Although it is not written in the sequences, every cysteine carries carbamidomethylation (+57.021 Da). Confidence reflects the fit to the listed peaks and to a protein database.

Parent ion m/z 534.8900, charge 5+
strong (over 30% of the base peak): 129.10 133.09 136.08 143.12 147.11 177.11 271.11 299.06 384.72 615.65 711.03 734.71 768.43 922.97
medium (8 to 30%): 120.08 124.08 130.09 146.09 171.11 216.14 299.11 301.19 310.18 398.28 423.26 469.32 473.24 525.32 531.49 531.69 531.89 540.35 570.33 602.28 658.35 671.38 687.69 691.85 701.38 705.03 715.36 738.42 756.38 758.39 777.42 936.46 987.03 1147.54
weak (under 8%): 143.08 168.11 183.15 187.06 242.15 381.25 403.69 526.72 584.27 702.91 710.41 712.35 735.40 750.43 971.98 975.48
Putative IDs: {"KVAVAAASKPHVEIRQDGDQFYIK": "good"}
PTMs: none; Formula: C120H192N34O35; Monoisotopic mass: 2669.4289 Da; Source protein: Cellular retinoic acid-binding protein 1 (CRABP1, P29762); Position in protein: 31-54
Annotated peaks:
* 147.11 = y1
* 423.26 = y3
* 570.33 = y4
* 691.85 = y11++
* 756.38 = y12++
* 922.97 = y15++
* 615.65 = y15+++
* 711.03 = y18+++
* 734.71 = y19+++
* 758.39 = y20+++
* 398.28 = b4
* 469.32 = b5
* 540.35 = b6
* 987.03 = b19++
* 658.35 = b19+++
* 129.10 = y1-H2O
* 130.09 = y1-NH3
* 381.25 = b4-NH3
* 531.49 = precursor-NH3^5
* 242.15 = internal-AVA
* 120.08 = F immonium
* 136.08 = Y immonium
* 531.69 = precursor-NH3^5 M+1
* 531.89 = precursor-NH3^5 M+2

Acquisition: Sample: Homo sapiens. Cleavage enzyme: trypsin. Fragmentation was carried out by HCD.